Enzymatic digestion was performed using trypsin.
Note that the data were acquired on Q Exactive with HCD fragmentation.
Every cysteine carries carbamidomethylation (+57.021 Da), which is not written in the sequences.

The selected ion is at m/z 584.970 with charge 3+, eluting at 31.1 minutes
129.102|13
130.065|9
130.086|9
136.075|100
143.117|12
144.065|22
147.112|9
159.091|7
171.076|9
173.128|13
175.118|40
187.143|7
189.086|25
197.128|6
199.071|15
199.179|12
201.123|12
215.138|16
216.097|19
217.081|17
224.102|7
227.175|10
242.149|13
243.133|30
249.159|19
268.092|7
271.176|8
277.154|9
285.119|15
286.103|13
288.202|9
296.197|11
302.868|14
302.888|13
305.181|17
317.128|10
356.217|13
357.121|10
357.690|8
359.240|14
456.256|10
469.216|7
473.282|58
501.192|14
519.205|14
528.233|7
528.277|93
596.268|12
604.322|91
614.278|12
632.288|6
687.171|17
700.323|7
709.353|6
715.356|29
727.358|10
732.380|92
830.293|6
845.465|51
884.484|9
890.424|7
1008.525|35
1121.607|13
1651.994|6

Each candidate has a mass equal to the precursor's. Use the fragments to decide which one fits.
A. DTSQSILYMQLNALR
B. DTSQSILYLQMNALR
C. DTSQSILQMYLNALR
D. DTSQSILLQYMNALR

DTSQSILYLQMNALR, choice B. Counting the matched b and y ions gives 10 for A, 12 for B, 9 for C and 10 for D.

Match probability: 99%
Ion assignments:
* 175.12 = y1
* 288.20 = y2
* 359.24 = y3
* 473.28 = y4
* 604.32 = y5
* 732.38 = y6
* 845.47 = y7
* 1008.53 = y8
* 1121.61 = y9
* 217.08 = b2
* 519.21 = b5
* 632.29 = b6
* 271.18 = y2-NH3
* 456.26 = y4-NH3
* 715.36 = y6-NH3
* 199.07 = b2-H2O
* 286.10 = b3-H2O
* 501.19 = b5-H2O
* 614.28 = b6-H2O
* 727.36 = b7-H2O
* 890.42 = b8-H2O
* 189.09 = a2
* 173.13 = internal-SI-CO
* 199.18 = internal-IL-CO
* 201.12 = internal-SI
* 216.10 = internal-SQ
* 227.18 = internal-IL
* 242.15 = internal-LQ
* 249.16 = internal-LY-CO
* 277.15 = internal-LY
* 317.13 = internal-MNA
* 136.08 = Y immonium